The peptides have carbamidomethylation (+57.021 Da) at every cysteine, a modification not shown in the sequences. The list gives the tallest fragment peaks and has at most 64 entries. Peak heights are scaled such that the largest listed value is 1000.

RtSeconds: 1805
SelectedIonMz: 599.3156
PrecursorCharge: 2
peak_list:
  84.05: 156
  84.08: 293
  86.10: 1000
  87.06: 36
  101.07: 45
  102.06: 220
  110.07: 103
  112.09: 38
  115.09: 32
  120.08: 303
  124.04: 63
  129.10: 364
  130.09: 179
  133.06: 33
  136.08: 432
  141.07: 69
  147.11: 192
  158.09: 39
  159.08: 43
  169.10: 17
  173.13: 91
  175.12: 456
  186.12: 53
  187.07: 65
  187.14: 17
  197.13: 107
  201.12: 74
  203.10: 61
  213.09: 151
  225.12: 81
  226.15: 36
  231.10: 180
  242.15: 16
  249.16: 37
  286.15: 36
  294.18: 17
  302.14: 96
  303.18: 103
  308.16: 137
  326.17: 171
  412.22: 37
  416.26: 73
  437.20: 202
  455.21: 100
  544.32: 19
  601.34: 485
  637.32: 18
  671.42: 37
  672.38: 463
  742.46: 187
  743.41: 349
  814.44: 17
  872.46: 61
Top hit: (-17.03)-QLTEAAGQLQR [0.99]
Monoisotopic mass: 1196.6150 Da
Intensity explained: 63%
Bond coverage: 9 of 10
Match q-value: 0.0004
Protein match: GRIP domain-containing protein (LMXM_32_2670, E9B4A7)
Protein positions: 599-609
Neutral mass: 1196.617 Da
Residues the ladder does not order: Q1-L2
Fragment annotation: 84.05 is a1 | 86.10 is imm. L/I | 101.07 is imm. Q | 102.06 is imm. E | 112.09 is imm. R-17 | 158.09 is y1-17 | 175.12 is y1 | 197.13 is a2 | 203.10 is internal-TE-28 | 213.09 is internal-TE-18 | 225.12 is b2 | 231.10 is internal-TE | 242.15 is internal-QL | 286.15 is y2-17 | 302.14 is internal-TEA | 303.18 is y2 | 308.16 is b3-18 | 326.17 is b3 | 416.26 is y3 | 437.20 is b4-18 | 455.21 is b4 | 544.32 is y4 | 601.34 is y5 | 672.38 is y6 | 743.41 is y7 | 872.46 is y8

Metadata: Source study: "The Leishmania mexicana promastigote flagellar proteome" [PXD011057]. This sample is of Leishmania mexicana MHOM/GT/2001/U1103 origin. Protein cleavage by trypsin. Spectrometer: Q Exactive.